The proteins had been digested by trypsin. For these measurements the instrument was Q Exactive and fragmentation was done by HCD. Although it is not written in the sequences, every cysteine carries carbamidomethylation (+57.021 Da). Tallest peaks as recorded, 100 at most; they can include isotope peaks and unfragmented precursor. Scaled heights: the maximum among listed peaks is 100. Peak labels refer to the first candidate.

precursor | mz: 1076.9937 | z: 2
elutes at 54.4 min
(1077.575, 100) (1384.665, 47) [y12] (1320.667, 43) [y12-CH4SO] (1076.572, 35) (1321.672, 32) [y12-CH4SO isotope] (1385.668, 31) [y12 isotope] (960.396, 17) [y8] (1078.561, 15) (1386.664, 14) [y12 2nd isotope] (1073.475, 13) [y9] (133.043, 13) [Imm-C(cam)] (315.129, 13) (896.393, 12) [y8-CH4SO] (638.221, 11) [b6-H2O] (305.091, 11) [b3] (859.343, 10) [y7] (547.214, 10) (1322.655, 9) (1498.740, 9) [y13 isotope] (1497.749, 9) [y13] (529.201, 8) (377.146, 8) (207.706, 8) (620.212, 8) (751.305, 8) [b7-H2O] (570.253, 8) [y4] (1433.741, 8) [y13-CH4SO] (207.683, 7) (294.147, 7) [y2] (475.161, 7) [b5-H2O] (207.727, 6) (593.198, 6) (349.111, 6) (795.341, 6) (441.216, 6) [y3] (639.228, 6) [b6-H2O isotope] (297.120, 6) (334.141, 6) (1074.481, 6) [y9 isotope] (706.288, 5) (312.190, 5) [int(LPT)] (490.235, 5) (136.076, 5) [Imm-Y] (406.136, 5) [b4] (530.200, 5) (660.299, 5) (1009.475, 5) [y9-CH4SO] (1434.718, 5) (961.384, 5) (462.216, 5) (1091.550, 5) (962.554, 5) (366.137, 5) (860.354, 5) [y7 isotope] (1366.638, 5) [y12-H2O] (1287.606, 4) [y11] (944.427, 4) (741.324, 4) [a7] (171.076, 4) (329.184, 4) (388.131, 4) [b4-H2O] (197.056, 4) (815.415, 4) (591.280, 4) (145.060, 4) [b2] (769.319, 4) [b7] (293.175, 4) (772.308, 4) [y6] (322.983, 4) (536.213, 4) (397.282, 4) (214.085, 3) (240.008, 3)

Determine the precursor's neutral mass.
From (m/z − 1.00728) × 2 we get 2151.973 Da.

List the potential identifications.
SGCTSYLPTLITSSDEFM[+15.9949]K - 0.99

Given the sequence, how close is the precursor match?
The mass error is +1.1 ppm, as the calculated m/z is 1076.9925.

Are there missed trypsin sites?
None.

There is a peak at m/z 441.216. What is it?
The m/z 441.216 peak is y3, meaning the last 3 residues (FMK), charge 1+.